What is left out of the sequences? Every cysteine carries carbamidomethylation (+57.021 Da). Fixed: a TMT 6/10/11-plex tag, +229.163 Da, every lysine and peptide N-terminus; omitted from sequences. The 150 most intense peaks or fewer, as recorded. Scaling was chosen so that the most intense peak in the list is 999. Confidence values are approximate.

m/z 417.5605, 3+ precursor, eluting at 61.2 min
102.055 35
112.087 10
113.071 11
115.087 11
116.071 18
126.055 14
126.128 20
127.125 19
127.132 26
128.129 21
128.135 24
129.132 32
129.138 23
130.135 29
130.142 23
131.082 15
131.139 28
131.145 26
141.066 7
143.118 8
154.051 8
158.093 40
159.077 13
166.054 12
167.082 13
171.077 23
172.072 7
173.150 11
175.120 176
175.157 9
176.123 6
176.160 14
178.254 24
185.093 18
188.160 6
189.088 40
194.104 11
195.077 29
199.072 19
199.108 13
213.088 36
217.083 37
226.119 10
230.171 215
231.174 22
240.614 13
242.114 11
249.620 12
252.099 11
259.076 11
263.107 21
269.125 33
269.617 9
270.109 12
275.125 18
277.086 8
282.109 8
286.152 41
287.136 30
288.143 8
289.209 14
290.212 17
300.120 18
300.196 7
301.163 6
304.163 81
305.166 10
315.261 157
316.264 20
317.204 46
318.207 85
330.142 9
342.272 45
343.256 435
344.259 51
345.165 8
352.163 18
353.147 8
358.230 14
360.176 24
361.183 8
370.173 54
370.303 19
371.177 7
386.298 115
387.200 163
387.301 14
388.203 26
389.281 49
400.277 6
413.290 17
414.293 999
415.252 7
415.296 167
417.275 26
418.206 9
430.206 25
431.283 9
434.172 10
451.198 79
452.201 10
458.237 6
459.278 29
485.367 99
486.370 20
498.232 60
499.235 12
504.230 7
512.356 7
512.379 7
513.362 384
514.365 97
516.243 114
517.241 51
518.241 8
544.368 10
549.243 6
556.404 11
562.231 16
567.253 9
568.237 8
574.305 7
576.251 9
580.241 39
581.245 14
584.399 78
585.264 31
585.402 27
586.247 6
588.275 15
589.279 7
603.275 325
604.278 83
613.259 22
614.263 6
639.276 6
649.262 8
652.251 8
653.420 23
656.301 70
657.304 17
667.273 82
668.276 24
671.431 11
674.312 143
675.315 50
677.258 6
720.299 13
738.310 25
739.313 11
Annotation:
* 175.120 = y(1)+
* 304.163 = y(2)+
* 451.198 = y(3)+
* 580.241 = y(4)+
* 667.273 = y(5)+
* 738.310 = y(6)+
* 343.256 = b(1)+
* 414.293 = b(2)+
* 513.362 = b(3)+
* 584.399 = b(4)+
* 671.431 = b(5)+
* 158.093 = y(1)-NH3+
* 286.152 = y(2)-H2O+
* 287.136 = y(2)-NH3+
* 387.200 = y(3)-CH4SO+
* 434.172 = y(3)-NH3+
* 516.243 = y(4)-CH4SO+
* 562.231 = y(4)-H2O+
* 282.109 = y(4)-NH3++
* 603.275 = y(5)-CH4SO+
* 649.262 = y(5)-H2O+
* 674.312 = y(6)-CH4SO+
* 720.299 = y(6)-H2O+
* 653.420 = b(5)-H2O+
* 315.261 = a(1)+
* 386.298 = a(2)+
* 485.367 = a(3)+
* 556.404 = a(4)+
* 131.082 = internal AS-CO
* 141.066 = internal AS-H2O
* 159.077 = internal AS
* 189.088 = internal SE-CO
* 199.072 = internal SE-H2O
* 217.083 = internal SE
* 259.076 = internal EM[Oxidation]-H2O
* 277.086 = internal EM[Oxidation]
* 102.055 = imm. E
* 112.087 = imm. R-NH3
* 230.171 = cleaved tag
* 126.128 = tag reporter
* 127.125 = tag reporter
* 127.132 = tag reporter
* 128.129 = tag reporter
* 128.135 = tag reporter
* 129.132 = tag reporter
* 129.138 = tag reporter
* 130.135 = tag reporter
* 130.142 = tag reporter
* 131.139 = tag reporter
* 131.145 = tag reporter
* 176.123 = y(1)+ 13C
* 231.174 = cleaved tag 13C
* 305.166 = y(2)+ 13C
* 316.264 = a(1)+ 13C
* 344.259 = b(1)+ 13C
* 387.301 = a(2)+ 13C
* 388.203 = y(3)-CH4SO+ 13C
* 415.296 = b(2)+ 13C
* 452.201 = y(3)+ 13C
* 486.370 = a(3)+ 13C
* 514.365 = b(3)+ 13C
* 517.241 = y(4)-CH4SO+ 13C
* 518.241 = y(4)-CH4SO+ 13C2
* 581.245 = y(4)+ 13C
* 585.402 = b(4)+ 13C
* 604.278 = y(5)-CH4SO+ 13C
* 668.276 = y(5)+ 13C
* 675.315 = y(6)-CH4SO+ 13C
* 739.313 = y(6)+ 13C
Candidate sequences:
- IAVASEM[Oxidation]ER (confident, 99%)
Molecular formula: C49[13C]4H92N13[15N]O18S | Precursor mass error: +4.6 ppm | From protein: Dinitrogenase iron-molybdenum cofactor biosynthesis protein (Dhaf_1986, B8FRB1) | Location: 4-12 | Measured neutral mass: 1249.660 Da

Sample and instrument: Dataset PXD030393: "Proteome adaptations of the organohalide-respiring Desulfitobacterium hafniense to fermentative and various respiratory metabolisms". organism=Desulfitobacterium hafniense DCB-2. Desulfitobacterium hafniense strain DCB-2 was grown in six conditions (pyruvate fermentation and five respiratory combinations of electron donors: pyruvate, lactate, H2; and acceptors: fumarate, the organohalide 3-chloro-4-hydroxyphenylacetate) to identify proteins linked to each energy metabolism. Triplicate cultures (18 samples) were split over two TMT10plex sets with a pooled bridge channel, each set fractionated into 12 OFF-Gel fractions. Sample conditions: strain: DCB-2; material: cells; extract: OFF-Gel peptide fraction; fraction: 02. Proteins were cut into peptides with trypsin. Precursors were fragmented using HCD; instrument: Orbitrap Fusion Lumos.